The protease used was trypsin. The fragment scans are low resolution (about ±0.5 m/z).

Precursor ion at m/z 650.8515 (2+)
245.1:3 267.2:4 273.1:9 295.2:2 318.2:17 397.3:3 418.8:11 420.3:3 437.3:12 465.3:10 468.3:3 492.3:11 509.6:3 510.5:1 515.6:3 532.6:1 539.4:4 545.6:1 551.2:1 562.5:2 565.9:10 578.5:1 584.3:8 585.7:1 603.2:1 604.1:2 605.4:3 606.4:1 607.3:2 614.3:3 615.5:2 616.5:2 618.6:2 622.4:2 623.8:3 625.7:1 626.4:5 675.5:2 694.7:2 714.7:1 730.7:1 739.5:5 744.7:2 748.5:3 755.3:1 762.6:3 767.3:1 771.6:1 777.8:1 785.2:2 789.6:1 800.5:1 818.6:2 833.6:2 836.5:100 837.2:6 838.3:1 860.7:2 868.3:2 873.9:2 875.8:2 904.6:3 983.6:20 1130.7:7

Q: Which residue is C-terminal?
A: Residue: lysine (K).

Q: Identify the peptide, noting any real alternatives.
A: GIFFPLSAASYK
Confidence: 0.99

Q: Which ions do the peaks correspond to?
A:
836.5 → y8
983.6 → y9
318.2 → b3
437.3 → a4
418.8 → y8^2
492.3 → y9^2
565.9 → y10^2
465.3 → b4
1130.7 → y10
739.5 → y7
626.4 → y6
539.4 → y5
762.6 → b7
397.3 → y3
904.6 → b9
468.3 → y4
562.5 → b5
675.5 → b6
833.6 → b8
622.4 → y11^2

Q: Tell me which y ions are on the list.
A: y3, y4, y5, y6, y7, y8, y9, y10 and y11.

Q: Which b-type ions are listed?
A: b3, b4, b5, b6, b7, b8 and b9.